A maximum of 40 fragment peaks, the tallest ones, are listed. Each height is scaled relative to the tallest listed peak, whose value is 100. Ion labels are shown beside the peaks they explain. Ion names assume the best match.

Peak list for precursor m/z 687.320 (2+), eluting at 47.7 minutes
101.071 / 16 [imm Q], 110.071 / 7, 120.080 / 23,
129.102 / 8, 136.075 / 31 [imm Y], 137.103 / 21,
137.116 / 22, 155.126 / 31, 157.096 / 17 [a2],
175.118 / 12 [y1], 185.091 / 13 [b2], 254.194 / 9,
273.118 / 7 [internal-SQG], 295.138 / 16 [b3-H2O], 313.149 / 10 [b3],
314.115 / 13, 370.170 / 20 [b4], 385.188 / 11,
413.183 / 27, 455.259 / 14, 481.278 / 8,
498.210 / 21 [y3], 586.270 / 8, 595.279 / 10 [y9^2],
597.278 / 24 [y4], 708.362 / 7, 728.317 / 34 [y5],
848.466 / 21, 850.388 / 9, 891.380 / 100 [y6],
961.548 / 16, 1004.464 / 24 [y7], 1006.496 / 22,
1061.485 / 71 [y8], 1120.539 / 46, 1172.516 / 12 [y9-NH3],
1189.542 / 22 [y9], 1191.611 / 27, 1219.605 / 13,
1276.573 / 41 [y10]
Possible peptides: {"PSQGIYMVYC[Carbamidomethyl]R": 0.99}
Modified residues: carbamidomethylation on C10
Molecular formula: C60H92N16O17S2
Source protein: PHD finger protein 6 (PHF6, Q8IWS0)
Location: 119-129
Species: Homo sapiens
Neutral mass: 1372.625 Da
Stretches of unproven order: Y9-C10

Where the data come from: Biological source: Homo sapiens. Conditions of this sample: strain: HEK293; material: cells; method: SILAC labelling; fraction: 08. enzyme=trypsin. Acquired with HCD fragmentation.